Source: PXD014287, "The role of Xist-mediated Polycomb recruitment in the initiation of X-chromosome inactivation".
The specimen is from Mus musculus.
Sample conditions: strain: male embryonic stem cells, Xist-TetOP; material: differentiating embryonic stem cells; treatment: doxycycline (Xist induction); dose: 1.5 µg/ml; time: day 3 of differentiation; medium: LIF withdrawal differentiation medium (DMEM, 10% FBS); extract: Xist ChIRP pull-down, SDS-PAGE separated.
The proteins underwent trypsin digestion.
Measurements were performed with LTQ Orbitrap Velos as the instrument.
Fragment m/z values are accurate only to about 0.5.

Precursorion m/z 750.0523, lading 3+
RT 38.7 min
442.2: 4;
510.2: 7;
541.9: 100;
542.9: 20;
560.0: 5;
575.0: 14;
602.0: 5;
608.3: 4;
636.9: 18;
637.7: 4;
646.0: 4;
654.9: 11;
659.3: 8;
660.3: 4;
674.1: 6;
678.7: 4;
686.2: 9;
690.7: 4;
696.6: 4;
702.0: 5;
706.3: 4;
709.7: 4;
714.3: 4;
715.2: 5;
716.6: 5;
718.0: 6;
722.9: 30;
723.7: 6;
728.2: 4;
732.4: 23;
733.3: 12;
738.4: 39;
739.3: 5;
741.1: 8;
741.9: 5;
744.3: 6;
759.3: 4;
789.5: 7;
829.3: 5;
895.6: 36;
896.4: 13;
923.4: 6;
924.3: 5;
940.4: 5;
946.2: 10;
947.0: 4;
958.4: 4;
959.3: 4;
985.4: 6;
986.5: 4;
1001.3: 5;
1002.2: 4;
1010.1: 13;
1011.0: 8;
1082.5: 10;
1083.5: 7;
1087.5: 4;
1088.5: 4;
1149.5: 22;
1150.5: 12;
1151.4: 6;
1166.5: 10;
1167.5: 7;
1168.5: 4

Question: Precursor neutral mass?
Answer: 2247.135 Da, the result of (m/z minus 1.00728) times 3.

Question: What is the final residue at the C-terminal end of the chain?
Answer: R, that is, arginine.

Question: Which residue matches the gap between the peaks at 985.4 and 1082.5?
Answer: A residue mass of 97.1, that of proline (P), matches the observed gap of 97.1.

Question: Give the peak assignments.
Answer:
y6: 759.3
y8: 985.4
y9: 1082.5
y9(2+): 541.9
y11(2+): 654.9
y13(2+): 789.5
y15(2+): 895.6
y16(2+): 946.2
y17(2+): 1010.1
b8: 940.4
b10: 1166.5
b10-17: 1149.5
b10-18(2+): 575.0
y8+i: 986.5
y9+i: 1083.5
b10-17+i: 1150.5
b10+i: 1167.5

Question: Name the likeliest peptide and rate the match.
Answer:
  QTQTPDRLPEPPEVQM(+15.99)LPR (99%)

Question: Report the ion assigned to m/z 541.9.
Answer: It is y9(2+) at m/z 541.9: the last 9 residues (PPEVQMLPR), charge 2+.

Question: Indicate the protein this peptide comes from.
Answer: CDKN1A interacting zinc finger protein 1 (Ciz1, Q8VEH2), residues 290 to 308.

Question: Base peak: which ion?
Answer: m/z 541.9 is due to y9(2+), that is, the last 9 residues (PPEVQMLPR), charge 2+.

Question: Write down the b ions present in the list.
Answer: b8 and b10.